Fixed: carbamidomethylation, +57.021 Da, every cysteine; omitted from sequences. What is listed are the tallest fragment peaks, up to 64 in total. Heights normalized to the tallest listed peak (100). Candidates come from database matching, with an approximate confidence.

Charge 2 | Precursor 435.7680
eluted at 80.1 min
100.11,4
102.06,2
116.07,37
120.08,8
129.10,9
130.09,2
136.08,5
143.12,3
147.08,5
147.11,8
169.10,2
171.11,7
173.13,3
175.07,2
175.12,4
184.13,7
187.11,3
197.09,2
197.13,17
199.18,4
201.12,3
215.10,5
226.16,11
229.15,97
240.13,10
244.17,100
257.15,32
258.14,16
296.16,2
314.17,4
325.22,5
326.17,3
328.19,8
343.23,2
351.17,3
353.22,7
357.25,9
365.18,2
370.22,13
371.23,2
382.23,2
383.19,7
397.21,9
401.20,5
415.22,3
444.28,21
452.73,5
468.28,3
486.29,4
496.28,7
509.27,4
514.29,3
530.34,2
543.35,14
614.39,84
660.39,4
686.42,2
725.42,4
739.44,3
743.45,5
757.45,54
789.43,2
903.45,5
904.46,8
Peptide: IE[Methyl]AVSLPK
Certainty: 0.90
Other candidates: nothing close
Modified residues: methylation on E2; Theoretical neutral mass: 869.5222 Da; Mass error: -0.9 ppm; Intensity explained: 75%; Cleavages seen: 7 of 7; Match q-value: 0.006; Protein's organism: Saccharomyces cerevisiae; Measured neutral mass: 869.521 Da; Residues the ladder does not order: none
Assignments:
y2	244.17
a2	229.15
y6	614.39
y7	757.45
b2	257.15
y4	444.28
int AVS	258.14
y5	543.35
y7-H2O^2+	370.22
y2-H2O	226.16
int AVS-H2O	240.13
y1-H2O	129.10
y3	357.25
y1	147.11
b3	328.19
b5-H2O	496.28
int AV	171.11
int E[Methyl]AVS	401.20
int E[Methyl]A	215.10
a5	486.29
int E[Methyl]AV	314.17
b5	514.29
int SL-CO	173.13
int SL	201.12
int AV-CO	143.12
y7-H2O	739.44
int VS	187.11
int E[Methyl]A-H2O	197.09
int AVSL	371.23
int VS-H2O	169.10
y1-NH3	130.09
int E[Methyl]AV-H2O	296.16

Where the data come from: The sample was sourced from Saccharomyces cerevisiae. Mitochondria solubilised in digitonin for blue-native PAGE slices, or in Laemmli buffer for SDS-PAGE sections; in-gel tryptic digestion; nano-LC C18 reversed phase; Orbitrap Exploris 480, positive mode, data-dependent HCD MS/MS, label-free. Sample details: material: mitochondria. Proteins were cut into peptides with trypsin. The spectra were recorded on Orbitrap Exploris 480.